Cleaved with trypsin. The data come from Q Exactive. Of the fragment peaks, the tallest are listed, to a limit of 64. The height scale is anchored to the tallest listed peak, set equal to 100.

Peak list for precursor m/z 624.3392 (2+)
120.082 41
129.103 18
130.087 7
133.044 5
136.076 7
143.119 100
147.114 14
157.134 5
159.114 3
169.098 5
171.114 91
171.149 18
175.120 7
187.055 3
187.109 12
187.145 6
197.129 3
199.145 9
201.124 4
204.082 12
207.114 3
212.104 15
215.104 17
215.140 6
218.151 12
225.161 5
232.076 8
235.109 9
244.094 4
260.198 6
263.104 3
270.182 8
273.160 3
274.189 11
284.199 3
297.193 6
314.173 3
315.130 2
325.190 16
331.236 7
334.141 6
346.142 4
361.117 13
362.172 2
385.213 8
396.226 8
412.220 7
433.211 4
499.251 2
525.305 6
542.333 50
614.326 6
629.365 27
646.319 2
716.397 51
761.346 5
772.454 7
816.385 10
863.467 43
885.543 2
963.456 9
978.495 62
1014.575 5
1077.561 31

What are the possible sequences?
AVVDFSSPNIAK
Certainty: 99%

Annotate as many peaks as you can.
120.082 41 F immonium
129.103 18 y(1)-H2O
130.087 7 y(1)-NH3
133.044 5 ?
136.076 7 ?
143.119 100 a(2)
147.114 14 y(1)
157.134 5 ?
159.114 3 ?
169.098 5 ?
171.114 91 b(2)
171.149 18 int VV-CO
175.120 7 ?
187.055 3 ?
187.109 12 int VD-CO
187.145 6 ?
197.129 3 ?
199.145 9 int VV
201.124 4 y(2)-NH3
204.082 12 ?
207.114 3 int FS-CO
212.104 15 int PN
215.104 17 int VD
215.140 6 ?
218.151 12 y(2)
225.161 5 ?
232.076 8 ?
235.109 9 int FS
244.094 4 ?
260.198 6 ?
263.104 3 int DF
270.182 8 b(3)
273.160 3 ?
274.189 11 ?
284.199 3 ?
297.193 6 ?
314.173 3 int VVD
315.130 2 ?
325.190 16 int PNI
331.236 7 y(3)
334.141 6 ?
346.142 4 ?
361.117 13 ?
362.172 2 int VDF
385.213 8 b(4)
396.226 8 int PNIA
412.220 7 int SPNI
433.211 4 ?
499.251 2 ?
525.305 6 y(5)-NH3
542.333 50 y(5)
614.326 6 ?
629.365 27 y(6)
646.319 2 ?
716.397 51 y(7)
761.346 5 ?
772.454 7 ?
816.385 10 ?
863.467 43 y(8)
885.543 2 ?
963.456 9 ?
978.495 62 y(9)
1014.575 5 ?
1077.561 31 y(10)

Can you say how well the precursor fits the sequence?
m/z (calc) = 624.3352; error = +6.5 ppm.